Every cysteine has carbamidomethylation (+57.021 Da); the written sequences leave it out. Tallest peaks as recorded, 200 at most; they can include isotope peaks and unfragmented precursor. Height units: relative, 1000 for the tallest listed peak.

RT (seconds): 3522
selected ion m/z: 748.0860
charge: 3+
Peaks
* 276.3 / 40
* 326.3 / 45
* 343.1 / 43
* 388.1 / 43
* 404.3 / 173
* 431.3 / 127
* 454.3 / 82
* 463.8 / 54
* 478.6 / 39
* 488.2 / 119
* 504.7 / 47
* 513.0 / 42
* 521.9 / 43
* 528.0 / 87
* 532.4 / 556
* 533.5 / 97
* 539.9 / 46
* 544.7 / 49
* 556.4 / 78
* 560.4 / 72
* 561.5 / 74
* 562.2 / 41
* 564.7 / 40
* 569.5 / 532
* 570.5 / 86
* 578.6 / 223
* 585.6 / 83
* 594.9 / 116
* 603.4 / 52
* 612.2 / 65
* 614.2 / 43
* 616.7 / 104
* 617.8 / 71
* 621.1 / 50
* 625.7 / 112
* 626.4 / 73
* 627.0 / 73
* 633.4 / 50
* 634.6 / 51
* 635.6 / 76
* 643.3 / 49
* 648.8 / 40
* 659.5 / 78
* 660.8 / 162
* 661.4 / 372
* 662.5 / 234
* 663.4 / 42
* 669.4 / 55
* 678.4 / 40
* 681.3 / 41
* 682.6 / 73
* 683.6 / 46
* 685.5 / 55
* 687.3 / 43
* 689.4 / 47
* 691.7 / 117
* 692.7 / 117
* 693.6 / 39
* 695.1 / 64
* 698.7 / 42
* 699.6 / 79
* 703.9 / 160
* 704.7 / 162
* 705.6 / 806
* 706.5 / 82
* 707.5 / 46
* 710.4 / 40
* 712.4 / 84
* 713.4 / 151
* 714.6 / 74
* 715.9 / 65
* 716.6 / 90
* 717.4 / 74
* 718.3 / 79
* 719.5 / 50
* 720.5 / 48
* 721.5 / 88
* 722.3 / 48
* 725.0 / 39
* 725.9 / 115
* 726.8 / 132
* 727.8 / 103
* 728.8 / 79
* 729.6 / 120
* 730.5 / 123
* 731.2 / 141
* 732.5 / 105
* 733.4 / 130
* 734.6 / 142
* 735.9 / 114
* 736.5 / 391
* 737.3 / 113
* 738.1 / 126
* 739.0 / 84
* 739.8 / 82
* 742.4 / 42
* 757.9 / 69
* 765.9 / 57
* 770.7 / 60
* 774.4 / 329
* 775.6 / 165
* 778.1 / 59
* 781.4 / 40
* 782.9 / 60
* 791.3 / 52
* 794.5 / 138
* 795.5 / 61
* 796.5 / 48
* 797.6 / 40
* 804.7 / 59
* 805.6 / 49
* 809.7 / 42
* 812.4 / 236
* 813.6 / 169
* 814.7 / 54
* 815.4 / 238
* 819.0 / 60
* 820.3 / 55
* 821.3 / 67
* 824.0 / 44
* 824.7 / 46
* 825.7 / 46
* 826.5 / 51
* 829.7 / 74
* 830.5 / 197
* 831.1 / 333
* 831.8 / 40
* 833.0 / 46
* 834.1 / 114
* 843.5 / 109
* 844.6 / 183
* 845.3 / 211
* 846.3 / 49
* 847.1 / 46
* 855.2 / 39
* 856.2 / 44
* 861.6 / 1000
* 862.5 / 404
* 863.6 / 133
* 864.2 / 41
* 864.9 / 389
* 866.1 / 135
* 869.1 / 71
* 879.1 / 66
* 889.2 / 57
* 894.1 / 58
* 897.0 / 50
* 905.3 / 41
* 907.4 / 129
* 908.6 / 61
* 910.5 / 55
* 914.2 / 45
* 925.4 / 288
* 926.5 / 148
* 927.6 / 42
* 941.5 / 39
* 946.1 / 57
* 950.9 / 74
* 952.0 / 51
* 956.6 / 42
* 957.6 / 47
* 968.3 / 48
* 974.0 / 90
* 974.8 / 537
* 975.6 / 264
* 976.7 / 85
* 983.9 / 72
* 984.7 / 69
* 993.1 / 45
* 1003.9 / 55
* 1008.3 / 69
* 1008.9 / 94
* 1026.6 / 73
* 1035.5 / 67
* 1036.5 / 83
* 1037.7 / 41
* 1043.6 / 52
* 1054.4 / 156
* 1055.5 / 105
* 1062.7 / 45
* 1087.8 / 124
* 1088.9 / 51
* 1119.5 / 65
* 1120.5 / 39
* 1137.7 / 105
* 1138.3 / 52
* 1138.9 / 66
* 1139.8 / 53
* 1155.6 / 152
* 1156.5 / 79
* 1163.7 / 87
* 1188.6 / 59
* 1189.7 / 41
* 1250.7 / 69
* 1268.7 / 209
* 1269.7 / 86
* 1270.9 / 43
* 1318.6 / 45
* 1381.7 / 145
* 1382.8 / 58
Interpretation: EGRLQEVIETLLSLEKQTR
Match probability: 99%
Mass error: +1.5 ppm | From protein: 26S proteasome non-ATPase regulatory subunit 12 (Psmd12, Q9D8W5) | Species: Mus musculus | Observed mass: 2241.236 Da
Peak labels:
y3	404.3
b9++	528.0
y4	532.4
y4 isotope	533.5
b10-H2O++	569.5
b10++	578.6
y10++	594.9
y5	661.4
b12++	691.7
b6	713.4
y6	774.4
y6 isotope	775.6
b7-H2O	794.5
b7	812.4
y7-H2O	843.5
y7	861.6
y7 isotope	862.5
b8	925.4
b8 isotope	926.5
y8	974.8
y9	1087.8
y9 isotope	1088.9
b10	1155.6
b10 isotope	1156.5
b11	1268.7
b11 isotope	1269.7
b12	1381.7
b12 isotope	1382.8

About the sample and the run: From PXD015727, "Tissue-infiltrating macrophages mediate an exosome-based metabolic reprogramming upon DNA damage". The analysed material came from Mus musculus. Experimental condition: run type: fraction series; material: bone marrow-derived macrophage conditioned medium; medium: serum-free medium; time: 24 hours culture; extract: SDS-PAGE gel slices, in-gel trypsin digest. Proteolytic enzyme: trypsin. Acquired on LTQ Orbitrap. Fragments were measured at unit resolution, so match them within 0.5 m/z.